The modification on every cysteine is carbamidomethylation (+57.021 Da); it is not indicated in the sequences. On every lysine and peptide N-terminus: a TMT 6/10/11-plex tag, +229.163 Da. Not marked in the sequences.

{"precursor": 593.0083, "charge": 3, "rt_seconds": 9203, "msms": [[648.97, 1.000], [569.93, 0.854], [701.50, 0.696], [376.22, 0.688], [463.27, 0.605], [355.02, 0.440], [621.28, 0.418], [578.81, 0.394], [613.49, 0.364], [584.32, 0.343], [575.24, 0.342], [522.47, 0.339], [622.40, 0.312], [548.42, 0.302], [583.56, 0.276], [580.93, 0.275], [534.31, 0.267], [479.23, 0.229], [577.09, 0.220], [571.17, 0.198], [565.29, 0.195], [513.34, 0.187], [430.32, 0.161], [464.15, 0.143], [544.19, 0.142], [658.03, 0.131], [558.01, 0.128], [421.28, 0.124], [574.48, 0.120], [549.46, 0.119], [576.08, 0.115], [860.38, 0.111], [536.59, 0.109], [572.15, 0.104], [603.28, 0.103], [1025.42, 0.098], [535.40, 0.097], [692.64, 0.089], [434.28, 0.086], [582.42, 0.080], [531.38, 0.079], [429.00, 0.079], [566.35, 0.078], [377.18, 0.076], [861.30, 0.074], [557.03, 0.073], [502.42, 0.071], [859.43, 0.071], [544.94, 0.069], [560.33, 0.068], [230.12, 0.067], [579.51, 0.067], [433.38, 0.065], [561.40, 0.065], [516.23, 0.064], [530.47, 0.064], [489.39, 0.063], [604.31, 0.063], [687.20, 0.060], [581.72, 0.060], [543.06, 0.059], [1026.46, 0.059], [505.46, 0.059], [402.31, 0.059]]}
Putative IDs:
- VAQEAIDSLSASK | 90%
Modifications: only the fixed ones
Calculated monoisotopic mass: 1776.0035 Da
Mass error: -0.2 ppm
Explained intensity: 54%
Bonds covered: 7 of 12
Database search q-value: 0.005
Source protein: Dual serine/threonine and tyrosine protein kinase (Dstyk, Q6XUX1)
Protein positions: 566-578
Order not shown by the fragments: V1-I6
Fragment assignments: {"376.22": "y1+", "463.27": "y2+", "534.31": "y3+", "621.28": "y4+", "421.28": "b6++", "479.23": "b7++", "522.47": "b8++", "578.81": "b9++", "658.03": "b11++", "701.50": "b12++", "603.28": "y4-H2O+", "402.31": "y6-H2O++", "1025.42": "b8-H2O+", "513.34": "b8-H2O++", "569.93": "b9-H2O++", "613.49": "b10-H2O++", "648.97": "b11-H2O++", "377.18": "y1+ 13C", "464.15": "y2+ 13C", "535.40": "y3+ 13C"}

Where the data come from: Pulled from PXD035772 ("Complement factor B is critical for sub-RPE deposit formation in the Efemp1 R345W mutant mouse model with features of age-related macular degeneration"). Sampled organism(s): Mus musculus. The proteins had been digested by trypsin. How were the spectra acquired? On Orbitrap Fusion Lumos, using CID. MS2 resolution: low (0.5 m/z tolerance).